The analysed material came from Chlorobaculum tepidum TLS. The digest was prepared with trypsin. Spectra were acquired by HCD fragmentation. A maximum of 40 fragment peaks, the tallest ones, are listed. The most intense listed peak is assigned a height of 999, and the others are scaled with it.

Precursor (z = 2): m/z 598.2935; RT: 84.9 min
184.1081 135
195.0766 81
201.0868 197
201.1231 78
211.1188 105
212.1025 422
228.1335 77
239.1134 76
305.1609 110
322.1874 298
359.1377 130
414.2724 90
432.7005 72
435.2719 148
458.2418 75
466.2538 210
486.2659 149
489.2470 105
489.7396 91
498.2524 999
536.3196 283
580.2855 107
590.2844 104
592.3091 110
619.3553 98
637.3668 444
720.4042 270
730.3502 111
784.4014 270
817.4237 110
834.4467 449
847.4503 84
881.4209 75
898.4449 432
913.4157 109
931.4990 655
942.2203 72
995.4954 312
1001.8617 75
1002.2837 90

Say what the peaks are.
{"498.2524": "y8^2+", "931.4990": "y8-CH4SO", "834.4467": "y7-CH4SO", "637.3668": "y5", "898.4449": "y7", "212.1025": "int. PN", "995.4954": "y8", "322.1874": "y2", "536.3196": "y4", "720.4042": "y6-CH4SO", "784.4014": "y6", "466.2538": "y8-CH4SO^2+", "201.0868": "b2", "435.2719": "y3", "184.1081": "int. PN-CO", "359.1377": "int. PNM(+15.99)", "305.1609": "y2-NH3", "489.2470": "y8-H2O^2+", "619.3553": "y5-H2O", "489.7396": "y8-NH3^2+", "881.4209": "y7-NH3"}

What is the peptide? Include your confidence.
AEPNM(+15.99)TTIFR, confident, 99%

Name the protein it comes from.
Purine nucleoside phosphorylase (deoD, Q8KBH2), residues 258 to 267.